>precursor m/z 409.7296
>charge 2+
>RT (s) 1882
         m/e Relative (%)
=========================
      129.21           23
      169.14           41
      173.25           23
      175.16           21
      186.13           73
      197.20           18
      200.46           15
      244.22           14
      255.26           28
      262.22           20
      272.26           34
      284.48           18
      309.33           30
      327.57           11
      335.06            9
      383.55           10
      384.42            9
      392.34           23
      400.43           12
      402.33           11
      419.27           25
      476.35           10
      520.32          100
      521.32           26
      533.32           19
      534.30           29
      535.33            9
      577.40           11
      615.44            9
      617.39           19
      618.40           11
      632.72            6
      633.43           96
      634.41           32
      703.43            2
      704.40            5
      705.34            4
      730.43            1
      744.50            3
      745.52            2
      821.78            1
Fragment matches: y1 175.16 | y2 272.26 | y3 419.27 | y4 520.32 | y5 633.43 | b2 186.13 | y2-NH3 255.26 | y3-NH3 402.33 | y5-H2O 615.44 | y6-NH3 744.50 | b2-NH3 169.14 | y4 13C 521.32 | y5 13C 634.41 | y6-NH3 13C 745.52
Possible sequences:
- GQLTFPR - 99%
PTMs: none
Molecular formula: C37H59N11O10
Calculated mass: 817.4446 Da
Precursor mass error: +0.0 ppm
Cleavages seen: 5 of 6
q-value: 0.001
Neutral mass: 817.445 Da

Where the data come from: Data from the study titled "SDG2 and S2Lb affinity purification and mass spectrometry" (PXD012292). Sample source (organism): Arabidopsis thaliana. Recorded for this sample: material: seedlings; time: 10 days old. Digestion enzyme: trypsin. Source instrument: Orbitrap Fusion. Fragment masses are of low resolution, good to about 0.5 m/z.